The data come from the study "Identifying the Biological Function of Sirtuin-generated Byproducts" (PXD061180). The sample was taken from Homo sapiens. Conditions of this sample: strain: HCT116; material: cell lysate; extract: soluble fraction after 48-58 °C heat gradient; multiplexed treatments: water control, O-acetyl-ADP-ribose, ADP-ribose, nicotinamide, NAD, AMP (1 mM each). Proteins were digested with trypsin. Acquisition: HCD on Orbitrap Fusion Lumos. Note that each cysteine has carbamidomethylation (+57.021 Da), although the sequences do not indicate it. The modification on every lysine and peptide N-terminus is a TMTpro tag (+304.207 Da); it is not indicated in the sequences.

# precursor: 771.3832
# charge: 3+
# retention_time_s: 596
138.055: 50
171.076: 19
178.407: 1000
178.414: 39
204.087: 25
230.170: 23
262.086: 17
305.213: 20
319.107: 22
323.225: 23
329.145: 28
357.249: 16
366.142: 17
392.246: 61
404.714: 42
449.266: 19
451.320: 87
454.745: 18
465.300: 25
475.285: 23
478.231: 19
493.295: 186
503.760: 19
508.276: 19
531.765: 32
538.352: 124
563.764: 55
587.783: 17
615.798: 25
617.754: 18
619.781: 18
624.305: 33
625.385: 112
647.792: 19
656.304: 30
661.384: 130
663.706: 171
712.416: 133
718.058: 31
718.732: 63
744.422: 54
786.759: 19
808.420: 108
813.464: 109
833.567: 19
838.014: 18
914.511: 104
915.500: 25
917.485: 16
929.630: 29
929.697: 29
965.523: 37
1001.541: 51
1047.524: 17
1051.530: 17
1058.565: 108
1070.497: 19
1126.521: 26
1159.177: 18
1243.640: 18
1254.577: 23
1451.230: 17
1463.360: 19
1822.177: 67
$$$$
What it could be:
  STPAM[Oxidation]M[Oxidation]NGQGSTTSSSK 0.99
PTMs: oxidation on M5 and oxidation on M6 | Formula: C80[13C]14H160N22[15N]4O36S2 | Theoretical neutral mass: 2311.1281 Da | Mass error: -0.1 ppm | Source protein: Zinc finger protein AEBP2 (AEBP2, Q6ZN18) | Location: 241-257 | Organism: Homo sapiens | Neutral mass: 2311.128 Da | Residues the ladder does not order: P3-A4, M6-N7
Ion assignments:
305.21  whole tag
319.11  internal M[Oxidation]NG
392.25  b1
451.32  y1
465.30  a2
475.29  b2-H2O
493.30  b2
538.35  y2
625.39  y3
661.38  b4
712.42  y4
744.42  b5-CH4SO
808.42  b5
813.46  y5
914.51  y6
1001.54  y7
1058.57  y8
1126.52  b8
1243.64  y10
1254.58  b9